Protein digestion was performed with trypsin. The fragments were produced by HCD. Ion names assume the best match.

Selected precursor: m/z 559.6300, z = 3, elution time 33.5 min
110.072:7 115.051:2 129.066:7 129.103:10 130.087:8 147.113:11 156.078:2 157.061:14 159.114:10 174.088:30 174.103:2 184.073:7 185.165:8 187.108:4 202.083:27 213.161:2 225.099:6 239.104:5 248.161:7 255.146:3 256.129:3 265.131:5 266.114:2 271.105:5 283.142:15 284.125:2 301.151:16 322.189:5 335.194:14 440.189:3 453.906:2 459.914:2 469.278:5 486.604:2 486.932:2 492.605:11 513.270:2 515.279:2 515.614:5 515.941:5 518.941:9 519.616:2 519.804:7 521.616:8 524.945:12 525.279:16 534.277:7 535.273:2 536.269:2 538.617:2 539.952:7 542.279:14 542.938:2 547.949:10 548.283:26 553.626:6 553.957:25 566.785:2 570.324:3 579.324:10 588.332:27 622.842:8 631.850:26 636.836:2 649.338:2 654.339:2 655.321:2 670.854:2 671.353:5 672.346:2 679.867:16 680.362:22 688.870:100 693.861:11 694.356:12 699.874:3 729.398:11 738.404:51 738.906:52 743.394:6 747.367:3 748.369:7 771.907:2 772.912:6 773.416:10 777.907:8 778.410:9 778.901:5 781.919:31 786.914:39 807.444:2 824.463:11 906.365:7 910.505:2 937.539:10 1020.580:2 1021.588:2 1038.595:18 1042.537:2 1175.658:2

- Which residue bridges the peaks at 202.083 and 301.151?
  Gap: 99.068 | Match: valine (V) | Residue mass: 99.068

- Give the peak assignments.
  147.113 (y1+); 248.161 (y2+); 335.194 (y3+); 824.463 (y7+); 469.278 (y8++); 1038.595 (y9+); 519.804 (y9++); 1175.658 (y10+); 588.332 (y10++); 631.850 (y11++); 688.870 (y12++); 738.404 (y13++); 492.605 (y13+++); 781.919 (y14++); 521.616 (y14+++); 202.083 (b2+); 301.151 (b3+); 129.103 (y1-H2O+); 130.087 (y1-NH3+); 807.444 (y7-NH3+); 1020.580 (y9-H2O+); 579.324 (y10-H2O++); 622.842 (y11-H2O++); 679.867 (y12-H2O++); 680.362 (y12-NH3++); 729.398 (y13-H2O++); 772.912 (y14-H2O++); 773.416 (y14-NH3++); 184.073 (b2-H2O+); 283.142 (b3-H2O+); 284.125 (b3-NH3+); 174.088 (a2+); 553.626 (precursor-H2O+++); 553.957 (precursor-NH3+++); 159.114 (internal-SV-CO); 187.108 (internal-SV); 225.099 (internal-SH); 440.189 (internal-NSHT); 110.072 (imm H); 738.906 (y13++ iso1); 1021.588 (y9-H2O+ iso1)

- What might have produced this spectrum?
  - NSVNSHTIGRYISTK (99%)